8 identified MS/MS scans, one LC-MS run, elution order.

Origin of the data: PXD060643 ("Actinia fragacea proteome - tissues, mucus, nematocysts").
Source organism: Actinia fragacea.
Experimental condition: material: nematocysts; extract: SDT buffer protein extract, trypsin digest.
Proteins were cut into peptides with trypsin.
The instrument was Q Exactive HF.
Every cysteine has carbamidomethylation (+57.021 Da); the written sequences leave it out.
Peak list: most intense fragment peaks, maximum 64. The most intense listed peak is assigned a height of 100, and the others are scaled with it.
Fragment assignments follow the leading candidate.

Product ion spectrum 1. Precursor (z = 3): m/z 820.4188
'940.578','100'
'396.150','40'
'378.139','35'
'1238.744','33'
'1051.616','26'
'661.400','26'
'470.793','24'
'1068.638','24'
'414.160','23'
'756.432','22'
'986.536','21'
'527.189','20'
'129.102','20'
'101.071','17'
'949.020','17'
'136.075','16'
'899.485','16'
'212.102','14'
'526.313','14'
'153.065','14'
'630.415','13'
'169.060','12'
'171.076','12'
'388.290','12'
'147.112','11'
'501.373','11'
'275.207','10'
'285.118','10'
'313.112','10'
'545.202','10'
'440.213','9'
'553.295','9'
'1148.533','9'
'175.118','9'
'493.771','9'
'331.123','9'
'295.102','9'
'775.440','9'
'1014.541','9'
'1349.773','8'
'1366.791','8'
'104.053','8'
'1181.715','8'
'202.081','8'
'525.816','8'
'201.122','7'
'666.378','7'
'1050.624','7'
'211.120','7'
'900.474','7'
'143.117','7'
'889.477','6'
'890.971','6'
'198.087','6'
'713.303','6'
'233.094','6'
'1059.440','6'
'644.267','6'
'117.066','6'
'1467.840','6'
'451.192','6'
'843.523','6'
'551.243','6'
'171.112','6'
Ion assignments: 101.071 -> imm(Q); 104.053 -> imm(M); 129.102 -> y(1)-H2O+; 143.117 -> int(GI-CO); 147.112 -> y(1)+; 169.060 -> b(2)-H2O+; 171.112 -> int(GI); 202.081 -> int(GGS); 212.102 -> int(PN); 233.094 -> int(TM); 275.207 -> y(2)+; 313.112 -> b(4)-H2O+; 331.123 -> b(4)+; 388.290 -> y(3)+; 414.160 -> b(5)-H2O+; 440.213 -> int(PNVE); 470.793 -> y(8)++; 501.373 -> y(4)+; 525.816 -> y(9)-H2O++; 526.313 -> y(9)-NH3++; 545.202 -> b(6)-H2O+; 553.295 -> int(PNVEI); 630.415 -> y(5)+; 644.267 -> b(7)-H2O+; 666.378 -> int(PNVEIL); 843.523 -> y(7)+; 890.971 -> y(16)-NH3++; 899.485 -> y(16)++; 940.578 -> y(8)+; 949.020 -> y(17)++; 1014.541 -> y(18)++; 1050.624 -> y(9)-H2O+; 1051.616 -> y(9)-NH3+; 1068.638 -> y(9)+; 1181.715 -> y(10)+; 1238.744 -> y(11)+; 1349.773 -> y(12)-NH3+; 1366.791 -> y(12)+; 1467.840 -> y(13)+
Proposed sequence: EGGSTMVDNTTQGIQPNVEILKK, firm, 99%
PTMs: none
Bonds covered: 16 of 22
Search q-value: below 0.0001
Protein match: Phosphotriesterase-related protein-like (LOC116288814, A0A6P8H7Q8)
Observed mass: 2458.235 Da
Apparently also in the isolation window: FNTHNEATSGIVGTHNQTTLGDPNNPYLLR/4 at m/z 821.15, with 175.118 -> y(1)+; 661.400 -> y(5)+; 775.440 -> y(6)+; 986.536 -> y(8)+; 1059.440 -> b(10)+

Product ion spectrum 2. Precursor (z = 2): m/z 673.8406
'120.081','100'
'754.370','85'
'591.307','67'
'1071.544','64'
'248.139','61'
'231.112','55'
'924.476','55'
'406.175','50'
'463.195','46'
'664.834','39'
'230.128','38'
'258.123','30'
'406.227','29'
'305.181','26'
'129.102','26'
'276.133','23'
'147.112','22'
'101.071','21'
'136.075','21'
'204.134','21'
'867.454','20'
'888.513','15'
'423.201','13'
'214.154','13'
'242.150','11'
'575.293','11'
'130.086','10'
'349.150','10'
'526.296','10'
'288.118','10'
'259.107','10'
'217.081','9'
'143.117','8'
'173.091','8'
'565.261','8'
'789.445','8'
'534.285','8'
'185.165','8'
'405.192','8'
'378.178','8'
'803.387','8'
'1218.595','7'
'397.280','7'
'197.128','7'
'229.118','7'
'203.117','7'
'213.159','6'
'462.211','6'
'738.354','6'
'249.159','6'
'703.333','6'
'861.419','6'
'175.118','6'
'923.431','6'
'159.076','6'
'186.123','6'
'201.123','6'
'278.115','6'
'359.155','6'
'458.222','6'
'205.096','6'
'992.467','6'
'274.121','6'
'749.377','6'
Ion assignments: 101.071 -> a(1)+; 120.081 -> imm(F); 129.102 -> y(1)-H2O+; 130.086 -> y(1)-NH3+; 136.075 -> imm(Y); 147.112 -> y(1)+; 159.076 -> int(TG); 186.123 -> y(2)-H2O+; 204.134 -> y(2)+; 205.096 -> int(FG); 248.139 -> a(2)+; 258.123 -> b(2)-H2O+; 259.107 -> b(2)-NH3+; 276.133 -> b(2)+; 305.181 -> y(3)+; 349.150 -> int(YGQ); 405.192 -> b(3)-H2O+; 406.175 -> b(3)-NH3+; 406.227 -> y(4)+; 423.201 -> b(3)+; 462.211 -> b(4)-H2O+; 463.195 -> b(4)-NH3+; 534.285 -> y(5)+; 575.293 -> b(5)-H2O+; 591.307 -> y(6)+; 664.834 -> prec-H2O++; 738.354 -> b(6)-H2O+; 754.370 -> y(7)+; 867.454 -> y(8)+; 923.431 -> b(8)-H2O+; 924.476 -> y(9)+; 1071.544 -> y(10)+
Proposed sequence: QFFGLYGQTTGK, firm, 99%
PTMs: none
Bonds covered: 10 of 11
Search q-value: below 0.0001
Protein match: small monomeric GTPase (LOC116296780, A0A6P8HWE6)
Observed mass: 1345.667 Da

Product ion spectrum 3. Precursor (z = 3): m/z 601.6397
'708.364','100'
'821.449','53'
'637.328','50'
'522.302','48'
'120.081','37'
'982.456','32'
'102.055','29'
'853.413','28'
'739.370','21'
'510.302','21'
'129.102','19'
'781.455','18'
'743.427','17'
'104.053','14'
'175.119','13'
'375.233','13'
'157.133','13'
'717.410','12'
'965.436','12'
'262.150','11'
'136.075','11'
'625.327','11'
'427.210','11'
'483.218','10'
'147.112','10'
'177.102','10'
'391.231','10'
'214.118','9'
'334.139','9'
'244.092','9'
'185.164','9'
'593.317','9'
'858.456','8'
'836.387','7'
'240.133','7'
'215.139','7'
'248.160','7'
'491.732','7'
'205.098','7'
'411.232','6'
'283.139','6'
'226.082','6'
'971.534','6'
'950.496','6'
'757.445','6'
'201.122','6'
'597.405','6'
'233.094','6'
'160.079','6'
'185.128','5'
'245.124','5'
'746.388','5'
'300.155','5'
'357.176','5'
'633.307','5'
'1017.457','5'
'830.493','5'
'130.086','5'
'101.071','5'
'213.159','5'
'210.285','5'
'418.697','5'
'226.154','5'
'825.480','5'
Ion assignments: 102.055 -> imm(E); 120.081 -> imm(F); 157.133 -> int(LA-CO); 175.119 -> y(1)+; 185.128 -> int(LA); 201.122 -> int(LS); 226.082 -> int(NE-H2O); 226.154 -> b(2)+; 244.092 -> int(NE); 245.124 -> y(2)-NH3+; 262.150 -> y(2)+; 283.139 -> int(PNA); 300.155 -> int(LAD); 334.139 -> int(ADF); 357.176 -> int(NEL); 375.233 -> y(3)+; 411.232 -> b(4)+; 418.697 -> b(8)-NH3++; 427.210 -> b(8)++; 483.218 -> b(9)-NH3++; 491.732 -> b(9)++; 510.302 -> b(5)+; 522.302 -> y(4)+; 625.327 -> b(6)+; 637.328 -> y(5)+; 708.364 -> y(6)+; 739.370 -> b(7)+; 821.449 -> y(7)+; 836.387 -> b(8)-NH3+; 853.413 -> b(8)+; 950.496 -> y(8)+; 965.436 -> b(9)-NH3+; 982.456 -> b(9)+
Proposed sequence: KPNAVDNNELADFLSR, firm, 99%
PTMs: none
Bonds covered: 13 of 15
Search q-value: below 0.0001
Protein match: Multiple C2 and transmembrane domain-containing protein 1-like isoform X1 (LOC116295532, A0A6P8HV89)
Observed mass: 1801.897 Da

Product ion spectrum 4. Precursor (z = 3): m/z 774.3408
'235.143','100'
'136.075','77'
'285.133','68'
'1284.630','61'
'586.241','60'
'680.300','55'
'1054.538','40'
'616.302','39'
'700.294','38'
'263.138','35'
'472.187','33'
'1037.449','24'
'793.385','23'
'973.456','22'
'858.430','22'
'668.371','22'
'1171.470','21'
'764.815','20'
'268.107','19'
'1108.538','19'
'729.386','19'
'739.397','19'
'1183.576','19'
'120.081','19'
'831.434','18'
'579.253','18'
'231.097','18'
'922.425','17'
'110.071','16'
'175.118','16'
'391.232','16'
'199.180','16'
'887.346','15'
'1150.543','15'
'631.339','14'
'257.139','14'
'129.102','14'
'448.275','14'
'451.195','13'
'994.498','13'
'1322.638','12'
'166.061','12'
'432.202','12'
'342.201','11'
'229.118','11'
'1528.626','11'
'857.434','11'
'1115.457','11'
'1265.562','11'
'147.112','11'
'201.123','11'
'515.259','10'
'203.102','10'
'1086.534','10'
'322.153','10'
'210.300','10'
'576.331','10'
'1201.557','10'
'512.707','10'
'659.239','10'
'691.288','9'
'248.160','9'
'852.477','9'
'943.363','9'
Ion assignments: 110.071 -> imm(H); 120.081 -> imm(F); 175.118 -> y(1)+; 257.139 -> a(2)+; 285.133 -> b(2)+; 322.153 -> y(2)+; 342.201 -> int(IDL); 432.202 -> b(3)+; 451.195 -> y(3)+; 472.187 -> b(8)++; 515.259 -> y(4)-CH4SO+; 579.253 -> y(4)+; 586.241 -> b(10)++; 616.302 -> y(5)-CH4SO+; 680.300 -> y(5)+; 691.288 -> b(12)-H2O++; 700.294 -> b(12)++; 729.386 -> y(6)-CH4SO+; 764.815 -> b(13)++; 793.385 -> y(6)+; 858.430 -> y(7)-CH4SO+; 922.425 -> y(7)+; 943.363 -> b(8)+; 973.456 -> y(8)-CH4SO+; 1037.449 -> y(8)+; 1086.534 -> y(9)-CH4SO+; 1150.543 -> y(9)+; 1171.470 -> b(10)+; 1201.557 -> y(10)-CH4SO+; 1265.562 -> y(10)+; 1528.626 -> b(13)+
Proposed sequence: FHFGDHSDIDLDEITQEM[+15.9949]R, firm, 99%
PTMs: oxidation on M18
Bonds covered: 13 of 18
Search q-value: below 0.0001
Protein match: Actin-depolymerizing factor 3-like (LOC116290673, A0A6P8HLX2)
Observed mass: 2320.001 Da
Apparently also in the isolation window: YVTESDLYQSLTK/2 at m/z 773.88, with 147.112 -> y(1)+; 248.160 -> y(2)+; 263.138 -> b(2)+; 448.275 -> y(4)+; 576.331 -> y(5)+; 739.397 -> y(6)+; 852.477 -> y(7)+; 1054.538 -> y(9)+; 1183.576 -> y(10)+; 1284.630 -> y(11)+

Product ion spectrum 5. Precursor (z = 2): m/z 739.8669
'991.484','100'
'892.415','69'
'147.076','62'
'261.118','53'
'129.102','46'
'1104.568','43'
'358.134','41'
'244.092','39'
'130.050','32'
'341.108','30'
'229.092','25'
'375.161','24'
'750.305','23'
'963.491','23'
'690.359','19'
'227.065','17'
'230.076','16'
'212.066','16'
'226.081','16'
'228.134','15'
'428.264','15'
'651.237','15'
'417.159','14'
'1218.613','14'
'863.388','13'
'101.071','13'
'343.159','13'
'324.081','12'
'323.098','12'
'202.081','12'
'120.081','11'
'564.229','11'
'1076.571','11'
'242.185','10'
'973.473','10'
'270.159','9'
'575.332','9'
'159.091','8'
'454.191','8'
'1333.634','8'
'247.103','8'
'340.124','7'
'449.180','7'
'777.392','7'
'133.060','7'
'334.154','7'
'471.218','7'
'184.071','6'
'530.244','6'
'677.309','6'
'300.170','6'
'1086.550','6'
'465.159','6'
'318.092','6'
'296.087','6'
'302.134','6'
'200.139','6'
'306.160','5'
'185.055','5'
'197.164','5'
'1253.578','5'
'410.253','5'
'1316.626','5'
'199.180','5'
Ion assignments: 101.071 -> imm(Q); 120.081 -> imm(F); 130.050 -> y(1)-NH3+; 147.076 -> y(1)+; 159.091 -> imm(W); 200.139 -> int(IN-CO); 228.134 -> int(IN); 229.092 -> int(NN); 242.185 -> b(2)+; 244.092 -> y(2)-NH3+; 261.118 -> y(2)+; 300.170 -> int(IW); 302.134 -> int(SDV); 306.160 -> int(WF-CO); 318.092 -> int(DSD); 334.154 -> int(WF); 358.134 -> y(3)-NH3+; 375.161 -> y(3)+; 410.253 -> b(3)-H2O+; 417.159 -> int(DSDV); 428.264 -> b(3)+; 449.180 -> int(WFD); 465.159 -> int(FDSD); 471.218 -> y(4)-NH3+; 575.332 -> b(4)+; 690.359 -> b(5)+; 777.392 -> b(6)+; 892.415 -> b(7)+; 963.491 -> a(8)+; 973.473 -> b(8)-H2O+; 991.484 -> b(8)+; 1076.571 -> a(9)+; 1086.550 -> b(9)-H2O+; 1104.568 -> b(9)+; 1218.613 -> b(10)+
Proposed sequence: KIWFDSDVINNQ, firm, 99%
PTMs: none
Bonds covered: 10 of 11
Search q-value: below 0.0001
Protein match: Uncharacterized protein LOC116287357 (LOC116287357, A0A6P8H0D8)
Observed mass: 1477.719 Da

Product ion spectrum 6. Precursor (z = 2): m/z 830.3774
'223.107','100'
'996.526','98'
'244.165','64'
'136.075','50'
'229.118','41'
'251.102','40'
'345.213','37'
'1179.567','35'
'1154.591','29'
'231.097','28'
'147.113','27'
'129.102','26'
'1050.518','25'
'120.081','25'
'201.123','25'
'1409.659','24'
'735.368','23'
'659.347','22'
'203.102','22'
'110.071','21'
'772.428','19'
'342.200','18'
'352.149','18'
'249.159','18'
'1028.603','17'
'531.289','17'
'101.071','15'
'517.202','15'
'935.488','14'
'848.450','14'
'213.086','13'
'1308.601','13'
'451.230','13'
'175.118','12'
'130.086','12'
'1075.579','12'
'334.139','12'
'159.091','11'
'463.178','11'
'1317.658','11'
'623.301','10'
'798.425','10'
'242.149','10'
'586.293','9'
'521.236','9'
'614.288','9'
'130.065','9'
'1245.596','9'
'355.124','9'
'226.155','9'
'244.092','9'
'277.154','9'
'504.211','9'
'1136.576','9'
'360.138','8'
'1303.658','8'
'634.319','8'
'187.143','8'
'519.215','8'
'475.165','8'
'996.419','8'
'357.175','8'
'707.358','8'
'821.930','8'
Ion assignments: 101.071 -> imm(Q); 129.102 -> y(1)-H2O+; 130.086 -> y(1)-NH3+; 136.075 -> imm(Y); 147.113 -> y(1)+; 159.091 -> imm(W); 203.102 -> int(TE-CO); 213.086 -> int(TE-H2O); 223.107 -> a(2)+; 226.155 -> y(2)-H2O+; 231.097 -> int(TE); 242.149 -> int(LQ); 244.165 -> y(2)+; 249.159 -> int(YL-CO); 251.102 -> b(2)+; 277.154 -> int(YL); 334.139 -> b(3)-H2O+; 345.213 -> y(3)+; 352.149 -> b(3)+; 360.138 -> int(TEE); 463.178 -> b(4)-H2O+; 475.165 -> int(TEED); 531.289 -> y(4)+; 659.347 -> y(5)+; 772.428 -> y(6)+; 935.488 -> y(7)+; 1050.518 -> y(8)+; 1179.567 -> y(9)+; 1308.601 -> y(10)+; 1409.659 -> y(11)+
Proposed sequence: SYTEEDYLQWTPK, firm, 99%
PTMs: none
Bonds covered: 11 of 12
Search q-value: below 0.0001
Protein match: Uncharacterized protein LOC116293896 (LOC116293896, A0A6P8HQ79)
Observed mass: 1658.740 Da
Apparently also in the isolation window: VELYGTPTGPVCLPR/2 at m/z 829.93, with 175.118 -> y(1)+; 229.118 -> b(2)+; 342.200 -> b(3)+; 798.425 -> y(7)+; 996.526 -> y(9)+; 1154.591 -> y(11)+; 1317.658 -> y(12)+

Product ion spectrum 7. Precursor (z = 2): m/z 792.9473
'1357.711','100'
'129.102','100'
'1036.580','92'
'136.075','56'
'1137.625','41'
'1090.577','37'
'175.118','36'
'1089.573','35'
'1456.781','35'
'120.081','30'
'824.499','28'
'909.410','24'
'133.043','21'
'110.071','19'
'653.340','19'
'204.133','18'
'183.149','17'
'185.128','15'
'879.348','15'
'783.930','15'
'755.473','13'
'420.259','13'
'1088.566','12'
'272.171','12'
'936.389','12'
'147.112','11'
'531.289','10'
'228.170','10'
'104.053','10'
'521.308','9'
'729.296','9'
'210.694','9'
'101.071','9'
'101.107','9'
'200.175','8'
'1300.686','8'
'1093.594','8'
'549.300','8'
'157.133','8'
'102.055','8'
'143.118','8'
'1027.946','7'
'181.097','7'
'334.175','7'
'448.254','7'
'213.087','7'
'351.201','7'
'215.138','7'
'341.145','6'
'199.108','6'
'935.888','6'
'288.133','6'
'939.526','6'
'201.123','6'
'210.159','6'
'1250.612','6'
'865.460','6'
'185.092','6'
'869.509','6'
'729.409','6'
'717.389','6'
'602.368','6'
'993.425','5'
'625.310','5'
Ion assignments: 101.107 -> a(1)+; 120.081 -> imm(F); 136.075 -> imm(Y); 175.118 -> y(1)+; 181.097 -> int(TP-H2O); 185.092 -> int(PD-CO); 199.108 -> int(TP); 200.175 -> a(2)+; 210.159 -> b(2)-H2O+; 213.087 -> int(PD); 228.170 -> b(2)+; 420.259 -> a(4)+; 448.254 -> b(4)+; 521.308 -> a(5)+; 531.289 -> b(5)-H2O+; 549.300 -> b(5)+; 783.930 -> prec-H2O++; 824.499 -> y(6)+; 939.526 -> y(7)+; 1036.580 -> y(8)+; 1137.625 -> y(9)+; 1300.686 -> y(10)+; 1357.711 -> y(11)+; 1456.781 -> y(12)+
Proposed sequence: KVGYTPDYIFLLR, good, 90%
PTMs: none
Bonds covered: 8 of 12
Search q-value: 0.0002
Protein match: Clathrin heavy chain (LOC116303332, A0A6P8IR16)
Observed mass: 1583.880 Da

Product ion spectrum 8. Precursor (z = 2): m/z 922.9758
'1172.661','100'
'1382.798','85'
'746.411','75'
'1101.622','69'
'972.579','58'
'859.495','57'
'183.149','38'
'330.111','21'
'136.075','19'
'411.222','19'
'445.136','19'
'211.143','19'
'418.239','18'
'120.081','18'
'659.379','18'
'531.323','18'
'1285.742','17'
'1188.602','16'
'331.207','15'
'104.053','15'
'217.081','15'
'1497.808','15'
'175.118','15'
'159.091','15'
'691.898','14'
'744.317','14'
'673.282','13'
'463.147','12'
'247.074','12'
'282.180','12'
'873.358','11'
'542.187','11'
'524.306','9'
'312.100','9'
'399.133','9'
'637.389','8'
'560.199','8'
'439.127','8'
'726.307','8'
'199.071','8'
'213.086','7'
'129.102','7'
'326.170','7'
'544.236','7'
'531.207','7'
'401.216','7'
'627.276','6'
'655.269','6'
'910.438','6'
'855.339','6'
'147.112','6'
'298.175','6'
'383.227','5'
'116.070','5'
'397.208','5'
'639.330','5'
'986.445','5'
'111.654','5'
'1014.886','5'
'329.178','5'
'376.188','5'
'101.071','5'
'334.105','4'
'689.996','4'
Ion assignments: 101.071 -> imm(Q); 104.053 -> imm(M); 175.118 -> y(1)+; 183.149 -> int(PI-CO); 199.071 -> b(2)-H2O+; 211.143 -> int(PI); 213.086 -> int(DP); 217.081 -> b(2)+; 247.074 -> int(MD); 282.180 -> int(PIA); 326.170 -> int(DPI); 329.178 -> int(LSQ); 330.111 -> b(3)-H2O+; 331.207 -> y(3)+; 334.105 -> int(SMD); 397.208 -> int(DPIA); 401.216 -> y(4)-NH3+; 411.222 -> int(PIAE); 418.239 -> y(4)+; 445.136 -> b(4)-H2O+; 463.147 -> b(4)+; 524.306 -> int(PIAEL); 531.323 -> y(5)+; 542.187 -> b(5)-H2O+; 560.199 -> b(5)+; 637.389 -> int(PIAELL); 655.269 -> b(6)-H2O+; 659.379 -> y(6)+; 673.282 -> b(6)+; 691.898 -> y(13)++; 726.307 -> b(7)-H2O+; 744.317 -> b(7)+; 746.411 -> y(7)+; 859.495 -> y(8)+; 873.358 -> b(8)+; 972.579 -> y(9)+; 986.445 -> b(9)+; 1101.622 -> y(10)+; 1172.661 -> y(11)+; 1285.742 -> y(12)+; 1382.798 -> y(13)+; 1497.808 -> y(14)+
Proposed sequence: ESMDPIAELLSQLSGVR, firm, 99%
PTMs: none
Bonds covered: 14 of 16
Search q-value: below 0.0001
Protein match: RING-type E3 ubiquitin transferase (LOC116291299, A0A6P8HD42)
Observed mass: 1843.937 Da